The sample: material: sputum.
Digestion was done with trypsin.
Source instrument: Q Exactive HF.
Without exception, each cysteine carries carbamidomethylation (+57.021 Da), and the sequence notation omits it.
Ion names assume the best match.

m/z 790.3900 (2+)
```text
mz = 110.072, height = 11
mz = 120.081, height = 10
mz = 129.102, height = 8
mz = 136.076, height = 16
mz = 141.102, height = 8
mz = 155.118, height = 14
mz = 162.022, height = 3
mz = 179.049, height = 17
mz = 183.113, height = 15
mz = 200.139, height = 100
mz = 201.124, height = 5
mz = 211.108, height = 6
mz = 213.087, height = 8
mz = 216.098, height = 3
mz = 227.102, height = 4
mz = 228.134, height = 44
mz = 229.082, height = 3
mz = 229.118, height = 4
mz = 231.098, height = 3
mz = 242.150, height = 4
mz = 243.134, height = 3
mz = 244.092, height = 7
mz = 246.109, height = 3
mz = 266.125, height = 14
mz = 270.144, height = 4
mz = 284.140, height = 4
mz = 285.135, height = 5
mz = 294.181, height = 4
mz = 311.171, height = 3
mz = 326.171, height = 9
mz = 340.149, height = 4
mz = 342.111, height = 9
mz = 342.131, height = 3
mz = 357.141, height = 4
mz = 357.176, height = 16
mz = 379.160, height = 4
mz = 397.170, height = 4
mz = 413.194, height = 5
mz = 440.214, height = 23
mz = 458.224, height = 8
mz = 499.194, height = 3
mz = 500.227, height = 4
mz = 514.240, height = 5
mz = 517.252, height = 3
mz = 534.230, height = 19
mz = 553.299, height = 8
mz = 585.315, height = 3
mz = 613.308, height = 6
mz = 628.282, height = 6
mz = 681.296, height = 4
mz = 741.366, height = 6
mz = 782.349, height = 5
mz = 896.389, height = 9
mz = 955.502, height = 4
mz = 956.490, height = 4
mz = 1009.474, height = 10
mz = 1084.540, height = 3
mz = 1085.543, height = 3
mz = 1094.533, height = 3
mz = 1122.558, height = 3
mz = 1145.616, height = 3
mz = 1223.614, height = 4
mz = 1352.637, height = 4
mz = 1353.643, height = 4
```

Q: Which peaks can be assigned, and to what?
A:
imm(H): 110.072
imm(F): 120.081
imm(Y): 136.076
a2: 200.139
b2-17: 211.108
internal-ET-18: 213.087
internal-NT: 216.098
b2: 228.134
internal-ET: 231.098
internal-IE: 243.134
internal-HQ: 266.125
internal-FH: 285.135
b3-17: 340.149
b3: 357.176
y3-18: 379.160
y3: 397.170
internal-FHQ: 413.194
b4-18: 440.214
b4: 458.224
internal-NTFH: 500.227
internal-TFHQ: 514.240
y4: 534.230
b5-18: 553.299
y5: 681.296
y6: 782.349
y7: 896.389
y8: 1009.474
y9: 1122.558
y10: 1223.614
y11: 1352.637
y11+i: 1353.643

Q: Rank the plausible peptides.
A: NIETIINTFHQYS 99%

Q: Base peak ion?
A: m/z 200.139, ion a2, the first 2 residues (NI), charge 1+, minus CO.